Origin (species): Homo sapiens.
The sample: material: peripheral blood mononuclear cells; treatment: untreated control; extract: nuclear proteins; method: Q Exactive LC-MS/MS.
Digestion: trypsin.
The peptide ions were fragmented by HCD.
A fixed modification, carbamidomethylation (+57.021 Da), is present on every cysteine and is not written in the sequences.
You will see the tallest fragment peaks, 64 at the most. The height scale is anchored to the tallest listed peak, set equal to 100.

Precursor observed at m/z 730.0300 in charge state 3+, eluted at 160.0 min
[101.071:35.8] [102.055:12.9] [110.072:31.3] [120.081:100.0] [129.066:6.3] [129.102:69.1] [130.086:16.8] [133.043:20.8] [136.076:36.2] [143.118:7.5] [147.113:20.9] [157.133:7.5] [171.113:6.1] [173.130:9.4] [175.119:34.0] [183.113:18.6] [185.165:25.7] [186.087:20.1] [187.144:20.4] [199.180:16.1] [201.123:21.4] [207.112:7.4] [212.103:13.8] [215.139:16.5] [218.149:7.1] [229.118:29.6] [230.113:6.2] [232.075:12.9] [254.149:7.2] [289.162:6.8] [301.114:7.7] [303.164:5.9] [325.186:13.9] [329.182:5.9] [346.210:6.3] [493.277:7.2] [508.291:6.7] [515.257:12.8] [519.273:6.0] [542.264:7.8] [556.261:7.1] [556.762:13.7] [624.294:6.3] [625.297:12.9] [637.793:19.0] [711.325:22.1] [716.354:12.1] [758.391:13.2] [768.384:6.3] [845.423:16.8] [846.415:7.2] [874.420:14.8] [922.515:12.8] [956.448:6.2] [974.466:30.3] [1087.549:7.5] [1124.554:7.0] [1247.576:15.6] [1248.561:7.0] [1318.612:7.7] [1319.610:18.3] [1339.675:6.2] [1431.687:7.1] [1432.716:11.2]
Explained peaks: {"147.113": "y(1) +K", "218.149": "y(2) +A", "346.210": "y(3) +Q", "493.277": "y(4) +F", "758.391": "y(6) +HQ", "845.423": "y(7) +S", "974.466": "y(8) +E", "1087.549": "y(9) +I", "1247.576": "y(10) +C", "624.294": "y(10)++", "1318.612": "y(11) +A", "1431.687": "y(12) +I", "716.354": "y(12)++", "229.118": "b(2) +ID", "129.102": "y(1)-H2O", "130.086": "y(1)-NH3", "329.182": "y(3)-NH3", "956.448": "y(8)-H2O", "625.297": "b(6)-H2O", "201.123": "a(2)", "301.114": "internal-DGQ", "101.071": "immonium Q", "102.055": "immonium E", "110.072": "immonium H", "120.081": "immonium F", "133.043": "immonium C(cam)", "1319.610": "y(11) isotope"}
Candidate: IDGQQTIIACIESHQFQAK with an M+1 precursor
Confidence: 0.65
Competing matches: IDGQQ[Deamidated]TIIACIESHQFQAK 0.15; IDGQ[Deamidated]QTIIACIESHQFQAK 0.10
Source protein: F-actin-capping protein subunit alpha-2 (CAPZA2, P47755); Location: 148-166; Species: Homo sapiens